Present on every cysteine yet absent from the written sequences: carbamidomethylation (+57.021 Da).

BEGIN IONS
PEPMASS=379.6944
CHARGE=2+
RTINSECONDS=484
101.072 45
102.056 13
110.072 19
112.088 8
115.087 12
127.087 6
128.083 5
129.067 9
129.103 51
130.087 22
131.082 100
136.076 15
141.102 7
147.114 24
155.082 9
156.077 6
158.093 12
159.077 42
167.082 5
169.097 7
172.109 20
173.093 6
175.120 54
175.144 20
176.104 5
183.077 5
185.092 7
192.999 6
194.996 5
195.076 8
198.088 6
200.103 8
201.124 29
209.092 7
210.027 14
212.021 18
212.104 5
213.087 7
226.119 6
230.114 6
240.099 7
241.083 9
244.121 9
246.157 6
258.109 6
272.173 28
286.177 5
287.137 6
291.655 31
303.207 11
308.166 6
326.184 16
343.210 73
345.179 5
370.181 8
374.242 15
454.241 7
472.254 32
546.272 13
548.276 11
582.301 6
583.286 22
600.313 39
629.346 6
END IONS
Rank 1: SAQEPAR
Certainty: 0.99
Could also be: none found
PTMs: none
Calculated mass: 757.3719 Da
Error: +3.1 ppm
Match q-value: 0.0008
Residues whose order the peaks leave open: S1-A2
Matched peaks: 175.120 is y1+ | 246.157 is y2+ | 343.210 is y3+ | 472.254 is y4+ | 600.313 is y5+ | 159.077 is b2+ | 287.137 is b3+ | 158.093 is y1-NH3+ | 326.184 is y3-NH3+ | 454.241 is y4-H2O+ | 582.301 is y5-H2O+ | 583.286 is y5-NH3+ | 291.655 is y5-H2O++ | 131.082 is a2+ | 141.102 is PA-CO internal | 169.097 is PA internal | 172.109 is AQ-CO internal | 200.103 is AQ internal | 230.114 is QE-CO internal | 240.099 is QE-H2O internal | 258.109 is QE internal | 101.072 is imm. Q | 102.056 is imm. E | 112.088 is imm. R-NH3

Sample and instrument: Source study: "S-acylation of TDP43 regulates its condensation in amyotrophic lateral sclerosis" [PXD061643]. Sample: Homo sapiens. Conditions of this sample: strain: SH-SY5Y; material: cells; genotype: TurboID-TDP43 wild type; extract: streptavidin pull-down. The digest was prepared with trypsin. The mass spectrometer used was Q Exactive, with HCD as the fragmentation method.